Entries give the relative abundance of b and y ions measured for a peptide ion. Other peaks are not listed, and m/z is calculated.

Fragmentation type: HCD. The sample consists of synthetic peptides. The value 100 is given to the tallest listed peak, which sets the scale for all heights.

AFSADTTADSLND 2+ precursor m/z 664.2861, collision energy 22
	134.045(16) = y1
	219.113(21) = b2
	248.088(100) = y2
	306.145(9) = b3
	361.172(17) = y3
	377.182(5) = b4
	448.204(16) = y4
	492.209(13) = b5
	563.231(16) = y5
	593.257(19) = b6
	634.268(20) = y6
	694.304(12) = b7
	735.316(16) = y7
	765.341(16) = b8
	836.363(10) = y8
	880.368(25) = b9
	967.400(26) = b10
	1080.484(20) = b11
	1109.459(8) = y11

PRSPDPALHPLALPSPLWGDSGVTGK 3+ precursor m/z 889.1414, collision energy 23
	147.113(1) = y1
	204.134(2) = y2
	254.161(3) = b2
	305.182(4) = y3
	461.272(1) = y5
	486.257(24) = b9(2+)
	534.783(3) = b10(2+)
	548.304(7) = y6
	553.273(34) = b5
	558.788(3) = y11(2+)
	591.325(14) = b11(2+)
	626.844(38) = b12(2+)
	650.830(12) = y13(2+)
	683.385(100) = b13(2+)
	720.352(4) = y8
	721.363(3) = b7
	731.912(5) = b14(2+)
	775.428(10) = b15(2+)
	834.447(13) = b8
	847.959(21) = y17(2+)
	906.432(5) = y9
	916.489(6) = y18(2+)
	971.506(21) = b9
	973.536(6) = b18(2+)
	1057.076(20) = y21(2+)
	1059.560(6) = b20(2+)
	1116.568(5) = y11
	1131.587(2) = b22(2+)
	1181.121(2) = b23(2+)
	1181.643(3) = b11
	1203.600(3) = y12
	1300.653(44) = y13
	1365.764(5) = b13
	1413.737(5) = y14
	1484.774(4) = y15
	1694.911(5) = y17

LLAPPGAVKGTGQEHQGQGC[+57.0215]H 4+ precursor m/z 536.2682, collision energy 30
	156.077(12) = y1
	227.175(27) = b2
	298.213(3) = b3
	316.107(1) = y2
	373.129(2) = y3
	412.167(4) = y7(2+)
	550.918(2) = y16(3+)
	558.209(7) = y5
	569.228(1) = y10(2+)
	583.269(30) = y17(3+)
	615.620(100) = y18(3+)
	619.752(1) = y11(2+)
	639.299(17) = y19(3+)
	648.263(6) = y12(2+)
	686.267(2) = y6
	712.310(5) = y13(2+)
	761.844(3) = y14(2+)
	797.363(4) = y15(2+)
	823.326(3) = y7
	825.874(6) = y16(2+)
	874.400(55) = y17(2+)
	922.926(2) = y18(2+)
	952.369(1) = y8
	1137.449(1) = y10
	1238.497(1) = y11
	1295.518(3) = y12
	1423.613(1) = y13

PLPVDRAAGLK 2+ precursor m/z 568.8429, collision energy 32
	147.113(11) = y1
	211.144(20) = b2
	260.197(1) = y2
	308.197(1) = b3
	308.200(1) = y6(2+)
	317.218(1) = y3
	415.248(1) = y8(2+)
	459.293(1) = y5
	463.775(100) = y9(2+)
	520.317(11) = y10(2+)
	615.394(4) = y6
	730.421(4) = y7
	829.489(5) = y8
	877.489(1) = b9
	926.542(81) = y9
	990.573(3) = b10
	1039.626(4) = y10

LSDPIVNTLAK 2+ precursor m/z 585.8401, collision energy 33
	147.113(7) = y1
	201.123(22) = b2
	218.150(9) = y2
	316.150(14) = b3
	331.234(3) = y3
	379.742(2) = y7(2+)
	413.203(5) = b4
	428.269(90) = y8(2+)
	432.282(9) = y4
	485.782(9) = y9(2+)
	526.287(1) = b5
	529.298(2) = y10(2+)
	546.325(27) = y5
	625.356(1) = b6
	645.393(64) = y6
	758.477(26) = y7
	840.446(2) = b8
	855.530(100) = y8
	953.530(2) = b9
	970.557(34) = y9
	1057.589(31) = y10

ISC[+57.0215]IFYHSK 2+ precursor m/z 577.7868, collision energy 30
	147.113(73) = y1
	201.123(65) = b2
	234.145(19) = y2
	361.154(19) = b3
	371.204(20) = y3
	477.729(59) = y7(2+)
	521.245(54) = y8(2+)
	534.267(26) = y4
	681.336(100) = y5
	794.420(56) = y6
	954.450(69) = y7
	1041.482(71) = y8

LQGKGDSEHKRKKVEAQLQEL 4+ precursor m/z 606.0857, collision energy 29
	132.102(47) = y1
	242.150(32) = b2
	261.145(12) = y2
	299.171(4) = b3
	389.203(3) = y3
	498.283(5) = b13(3+)
	502.287(3) = y4
	574.320(6) = b15(3+)
	597.999(6) = b16(3+)
	599.315(4) = b6
	640.685(70) = b17(3+)
	678.380(89) = b18(3+)
	721.066(100) = b19(3+)
	764.080(67) = b20(3+)
	896.495(24) = b16(2+)
	960.524(27) = b17(2+)

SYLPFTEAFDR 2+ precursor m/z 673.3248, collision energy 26
	175.119(23) = y1
	251.103(49) = b2
	364.187(15) = b3
	443.209(16) = y7(2+)
	491.735(88) = y8(2+)
	548.277(18) = y9(2+)
	982.463(100) = y8

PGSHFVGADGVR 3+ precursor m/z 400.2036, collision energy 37
	155.081(11) = b2
	175.119(56) = y1
	190.090(12) = b4(2+)
	242.114(6) = b3
	259.140(2) = y5(2+)
	263.624(8) = b5(2+)
	331.209(100) = y3
	379.172(70) = b4
	446.236(14) = y4
	517.273(9) = y5
	526.241(20) = b5
	574.294(72) = y6
	673.363(27) = y7
	820.431(15) = y8